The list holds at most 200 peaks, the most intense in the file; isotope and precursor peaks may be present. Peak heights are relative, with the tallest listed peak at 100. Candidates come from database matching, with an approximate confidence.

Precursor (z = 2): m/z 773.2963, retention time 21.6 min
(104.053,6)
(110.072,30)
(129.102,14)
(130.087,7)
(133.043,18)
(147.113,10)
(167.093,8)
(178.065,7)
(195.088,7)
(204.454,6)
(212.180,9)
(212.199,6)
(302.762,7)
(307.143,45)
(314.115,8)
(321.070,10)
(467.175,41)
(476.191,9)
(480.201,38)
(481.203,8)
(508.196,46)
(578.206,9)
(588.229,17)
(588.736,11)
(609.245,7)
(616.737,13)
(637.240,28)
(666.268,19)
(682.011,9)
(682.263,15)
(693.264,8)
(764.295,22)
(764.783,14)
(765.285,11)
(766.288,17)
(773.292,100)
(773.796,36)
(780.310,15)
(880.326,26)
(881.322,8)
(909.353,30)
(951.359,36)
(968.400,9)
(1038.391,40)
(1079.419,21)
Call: (-17.03)-QAMGHEENAQC(+57.02)C(+57.02)K
Assignment confidence: secure
Not ruled out: none close
Mods: cyclisation to pyroglutamate on the N-terminus, carbamidomethylation on C11 and carbamidomethylation on C12; Elemental formula: C59H92N20O23S3; Theoretical neutral mass: 1544.5806 Da; Error: -1.7 ppm; Share of listed intensity explained: 92%; Order taken from the database: Q1-A2
Interpreted peaks: 104.053 -> imm M | 110.072 -> imm H | 129.102 -> y1-H2O+ | 130.087 -> y1-NH3+ | 133.043 -> imm C(cam) | 147.113 -> y1+ | 167.093 -> int. GH-CO | 195.088 -> int. GH | 307.143 -> y2+ | 314.115 -> b3+ | 321.070 -> int. C(+57.02)C(+57.02) | 467.175 -> y3+ | 480.201 -> a5+ | 481.203 -> a5+ 13C | 508.196 -> b5+ | 578.206 -> y4-NH3+ | 588.229 -> y9++ | 588.736 -> y9++ 13C | 609.245 -> a6+ | 616.737 -> y10++ | 637.240 -> b6+ | 666.268 -> y5+ | 682.263 -> y11++ | 764.295 -> precursor-H2O++ | 764.783 -> precursor-NH3++ | 765.285 -> precursor-NH3++ 13C | 766.288 -> b7+ | 773.292 -> precursor++ | 773.796 -> precursor++ 13C | 780.310 -> y6+ | 880.326 -> b8+ | 881.322 -> b8+ 13C | 909.353 -> y7+ | 951.359 -> b9+ | 1038.391 -> y8+ | 1079.419 -> b10+

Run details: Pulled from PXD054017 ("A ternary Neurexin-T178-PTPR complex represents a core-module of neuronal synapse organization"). The study's record names Mus musculus and Rattus norvegicus. Proteolytic enzyme: trypsin.